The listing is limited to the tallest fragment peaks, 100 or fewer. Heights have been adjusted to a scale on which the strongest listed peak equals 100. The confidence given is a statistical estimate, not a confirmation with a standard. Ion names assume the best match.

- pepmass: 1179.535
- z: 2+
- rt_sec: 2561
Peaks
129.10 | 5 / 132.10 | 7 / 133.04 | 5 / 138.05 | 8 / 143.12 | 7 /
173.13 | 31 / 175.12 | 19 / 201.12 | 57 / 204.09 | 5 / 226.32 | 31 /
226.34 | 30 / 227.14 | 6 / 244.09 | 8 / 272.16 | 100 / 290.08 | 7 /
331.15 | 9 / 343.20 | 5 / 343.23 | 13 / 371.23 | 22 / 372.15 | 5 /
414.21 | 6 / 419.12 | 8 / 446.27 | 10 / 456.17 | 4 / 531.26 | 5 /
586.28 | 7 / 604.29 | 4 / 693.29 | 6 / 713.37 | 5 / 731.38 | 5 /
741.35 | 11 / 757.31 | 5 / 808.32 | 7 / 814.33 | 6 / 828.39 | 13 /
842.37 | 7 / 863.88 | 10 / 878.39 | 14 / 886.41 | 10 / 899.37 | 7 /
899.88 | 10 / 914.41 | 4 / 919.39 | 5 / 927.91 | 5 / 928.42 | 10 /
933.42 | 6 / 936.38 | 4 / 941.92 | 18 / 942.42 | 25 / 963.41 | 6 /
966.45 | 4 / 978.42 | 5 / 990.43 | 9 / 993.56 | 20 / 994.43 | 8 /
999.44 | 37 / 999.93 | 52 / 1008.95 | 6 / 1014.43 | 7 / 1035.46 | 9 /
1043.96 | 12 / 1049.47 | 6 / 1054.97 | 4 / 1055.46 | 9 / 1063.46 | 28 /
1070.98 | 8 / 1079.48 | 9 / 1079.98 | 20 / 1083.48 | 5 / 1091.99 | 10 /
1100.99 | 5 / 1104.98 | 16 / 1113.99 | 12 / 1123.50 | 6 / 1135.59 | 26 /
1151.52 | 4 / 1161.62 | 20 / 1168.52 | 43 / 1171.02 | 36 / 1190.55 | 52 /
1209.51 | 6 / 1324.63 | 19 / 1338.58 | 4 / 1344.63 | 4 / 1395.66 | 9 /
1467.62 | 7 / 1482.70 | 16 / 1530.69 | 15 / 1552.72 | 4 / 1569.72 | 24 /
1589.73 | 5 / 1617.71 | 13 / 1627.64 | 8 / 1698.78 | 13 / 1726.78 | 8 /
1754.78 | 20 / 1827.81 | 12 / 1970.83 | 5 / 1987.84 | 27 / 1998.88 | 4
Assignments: 132.10 y1, 133.04 imm C(cam), 173.13 a2, 201.12 b2, 244.09 int. QD, 272.16 b3, 290.08 int. C[Carbamidomethyl]E, 331.15 int. AVC[Carbamidomethyl], 343.20 y3-18, 343.23 a4, 371.23 b4, 372.15 int. QDQ, 419.12 int. C[Carbamidomethyl]EE, 531.26 b5, 586.28 y5-18, 604.29 y5, 741.35 y6, 828.39 y7, 914.41 y17^2+, 933.42 b18-17^2+, 941.92 b18^2+, 942.42 b18^2+ 13C, 963.41 b9, 990.43 b19-18^2+, 994.43 y18^2+, 999.44 b19^2+, 999.93 b19^2+ 13C, 1043.96 y19^2+, 1063.46 b20^2+, 1079.48 y20^2+, 1079.98 y20^2+ 13C, 1104.98 b21-18^2+, 1113.99 b21^2+, 1168.52 y11, 1171.02 prec-17^2+, 1190.55 b11, 1324.63 y12, 1344.63 b13, 1395.66 y13, 1482.70 y14, 1530.69 b15, 1569.72 y15, 1589.73 a16, 1617.71 b16, 1698.78 y16, 1726.78 a17, 1754.78 b17, 1827.81 y17, 1970.83 y18-17, 1987.84 y18
Assignment: SLAVC[Carbamidomethyl]EESSARPGGESHQDQTL - 99%
Formula: C94H152N30O39S
Theoretical neutral mass: 2357.0554 Da
Measured neutral mass: 2357.055 Da
Order not fixed by the main ion series: S1-L2, P12-G13, G14-E15

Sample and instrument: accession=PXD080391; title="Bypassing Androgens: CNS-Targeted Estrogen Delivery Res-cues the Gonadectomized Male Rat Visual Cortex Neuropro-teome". The material is from Rattus norvegicus. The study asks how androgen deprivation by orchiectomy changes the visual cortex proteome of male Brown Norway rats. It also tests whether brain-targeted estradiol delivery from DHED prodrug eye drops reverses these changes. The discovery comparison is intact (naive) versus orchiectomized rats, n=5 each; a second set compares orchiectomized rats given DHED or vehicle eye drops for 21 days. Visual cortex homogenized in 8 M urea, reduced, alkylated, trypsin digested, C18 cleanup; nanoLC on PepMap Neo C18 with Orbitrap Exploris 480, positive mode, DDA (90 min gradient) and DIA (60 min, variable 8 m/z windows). The sample: strain: Brown Norway; material: visual cortex. Digest: trypsin. Acquired on Orbitrap Exploris 480.